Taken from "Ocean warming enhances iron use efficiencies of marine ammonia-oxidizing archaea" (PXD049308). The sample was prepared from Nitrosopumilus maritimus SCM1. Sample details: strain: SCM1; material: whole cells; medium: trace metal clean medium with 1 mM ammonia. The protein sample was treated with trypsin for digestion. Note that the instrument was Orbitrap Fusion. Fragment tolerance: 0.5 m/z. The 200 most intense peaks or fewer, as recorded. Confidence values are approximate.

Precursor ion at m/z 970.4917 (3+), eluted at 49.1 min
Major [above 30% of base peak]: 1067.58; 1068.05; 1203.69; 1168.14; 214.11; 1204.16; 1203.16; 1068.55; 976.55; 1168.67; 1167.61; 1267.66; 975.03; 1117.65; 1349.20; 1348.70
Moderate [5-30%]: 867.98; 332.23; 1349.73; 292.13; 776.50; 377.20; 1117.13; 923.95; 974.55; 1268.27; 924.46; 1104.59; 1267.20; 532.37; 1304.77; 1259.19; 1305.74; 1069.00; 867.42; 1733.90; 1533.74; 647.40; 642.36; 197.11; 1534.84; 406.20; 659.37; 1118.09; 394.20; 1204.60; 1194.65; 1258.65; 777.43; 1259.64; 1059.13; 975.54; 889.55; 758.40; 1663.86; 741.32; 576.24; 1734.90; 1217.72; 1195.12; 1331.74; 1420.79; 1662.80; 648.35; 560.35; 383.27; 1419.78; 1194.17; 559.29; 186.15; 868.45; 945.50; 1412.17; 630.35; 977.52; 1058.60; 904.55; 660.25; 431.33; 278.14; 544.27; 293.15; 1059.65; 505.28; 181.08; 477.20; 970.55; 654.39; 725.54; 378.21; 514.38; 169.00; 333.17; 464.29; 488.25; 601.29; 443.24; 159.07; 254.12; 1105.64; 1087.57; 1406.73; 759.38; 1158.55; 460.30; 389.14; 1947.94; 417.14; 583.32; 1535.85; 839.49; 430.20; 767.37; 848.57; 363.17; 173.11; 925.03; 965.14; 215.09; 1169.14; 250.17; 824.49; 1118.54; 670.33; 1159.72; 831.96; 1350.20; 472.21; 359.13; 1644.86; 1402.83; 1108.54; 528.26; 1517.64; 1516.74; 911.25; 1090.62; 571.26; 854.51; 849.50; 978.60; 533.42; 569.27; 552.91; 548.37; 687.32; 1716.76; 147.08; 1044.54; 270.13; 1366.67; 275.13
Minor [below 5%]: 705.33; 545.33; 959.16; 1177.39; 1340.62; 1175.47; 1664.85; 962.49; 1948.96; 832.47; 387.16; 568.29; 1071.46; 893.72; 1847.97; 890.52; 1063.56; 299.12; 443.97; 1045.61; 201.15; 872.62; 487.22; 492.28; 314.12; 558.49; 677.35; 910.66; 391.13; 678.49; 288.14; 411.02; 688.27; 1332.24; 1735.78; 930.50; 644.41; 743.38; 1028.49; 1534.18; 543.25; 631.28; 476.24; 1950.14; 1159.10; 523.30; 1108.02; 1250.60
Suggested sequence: VNYQATVWTLAENDSLQSIEDTVGKK [secure, 99%]
Modified residues: none
Mass error: +2.7 ppm
Matched intensity: 38%
Backbone bonds with an ion: 22 of 25
Protein match: Phosphonate ABC transporter, periplasmic phosphonate-binding protein (Nmar_0875, A9A1D6)
Position in protein: 164-189
Species: Nitrosopumilus maritimus
Interpreted peaks: y19++ or b19++ = 1067.58 | b2+ = 214.11 | y22++ = 1203.16 | y9+ = 976.55 | y21++ = 1167.61 | y24++ = 1348.70 | y3+ = 332.23 | y7+ or b7+ = 776.50 | b3+ = 377.20 | y20++ = 1117.13 | y17++ = 923.95 | y18++ = 974.55 | y10+ = 1104.59 | y23++ = 1267.20 | y5+ = 532.37 | y12+ = 1304.77 | y12+ isotope = 1305.74 | y16++ = 867.42 | y16+ = 1733.90 | y14+ = 1533.74 | y6+ = 647.40 | b2-NH3+ = 197.11 | b6-H2O+ = 659.37 | y8+ = 889.55 | y15+ isotope = 1663.86 | b5+ = 576.24 | y16+ isotope = 1734.90 | y11+ = 1217.72 | y13+ isotope = 1420.79 | y15+ = 1662.80 | y13+ = 1419.78 | y22-H2O++ = 1194.17 | b5-NH3+ = 559.29 | a2+ = 186.15 | b8-NH3+ = 945.50 | y6-NH3+ = 630.35 | y9+ isotope = 977.52 | b19-H2O++ or y19-H2O++ = 1058.60 | b6-H2O+ isotope = 660.25 | y4+ = 431.33 | b4+ = 505.28 | b3+ isotope = 378.21 | y5-H2O+ = 514.38 | b4-NH3+ = 488.25 | imm(W) = 159.07 | y10+ isotope = 1105.64 | y10-NH3+ = 1087.57 | y18+ = 1947.94 | y14++ = 767.37 | y15++ = 831.96 | y5+ isotope = 533.42 | y1+ = 147.08 | y2+ = 275.13 | b8+ = 962.49 | y18+ isotope = 1948.96 | y8+ isotope = 890.52 | b9+ = 1063.56 | b4-H2O+ = 487.22 | b6+ = 677.35 | y6-NH3+ isotope = 631.28